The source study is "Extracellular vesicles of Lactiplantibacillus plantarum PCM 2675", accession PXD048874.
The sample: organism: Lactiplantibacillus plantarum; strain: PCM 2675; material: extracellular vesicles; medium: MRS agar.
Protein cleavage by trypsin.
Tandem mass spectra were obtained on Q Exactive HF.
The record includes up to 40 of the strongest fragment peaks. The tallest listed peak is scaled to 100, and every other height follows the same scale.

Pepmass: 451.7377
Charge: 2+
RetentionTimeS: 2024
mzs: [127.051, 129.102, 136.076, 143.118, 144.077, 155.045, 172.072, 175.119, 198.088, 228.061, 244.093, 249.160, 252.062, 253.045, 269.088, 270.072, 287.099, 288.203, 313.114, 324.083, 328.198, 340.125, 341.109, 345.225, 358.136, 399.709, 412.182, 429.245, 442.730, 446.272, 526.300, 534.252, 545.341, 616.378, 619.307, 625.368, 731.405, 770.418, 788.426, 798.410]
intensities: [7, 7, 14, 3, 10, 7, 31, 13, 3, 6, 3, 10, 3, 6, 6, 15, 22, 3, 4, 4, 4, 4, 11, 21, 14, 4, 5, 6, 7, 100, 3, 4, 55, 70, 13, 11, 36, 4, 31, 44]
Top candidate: NGDAISGLR
Match confidence: 99%
Calculated mass: 901.4617 Da
Precursor mass error: -1.0 ppm
Share of listed intensity explained: 59%
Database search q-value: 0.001
Precursor neutral mass: 901.461 Da
Order not shown by the fragments: I5-S6
Peak assignments: a2 = 144.077, b2-NH3 = 155.045, b2 = 172.072, y1 = 175.119, internal-GDA = 244.093, b3-H2O = 269.088, b3-NH3 = 270.072, b3 = 287.099, y2 = 288.203, y3-NH3 = 328.198, b4-H2O = 340.125, b4-NH3 = 341.109, y3 = 345.225, b4 = 358.136, p-H2O 2+ = 442.730, y5 = 545.341, y6 = 616.378, y7 = 731.405, y8-H2O = 770.418, y8 = 788.426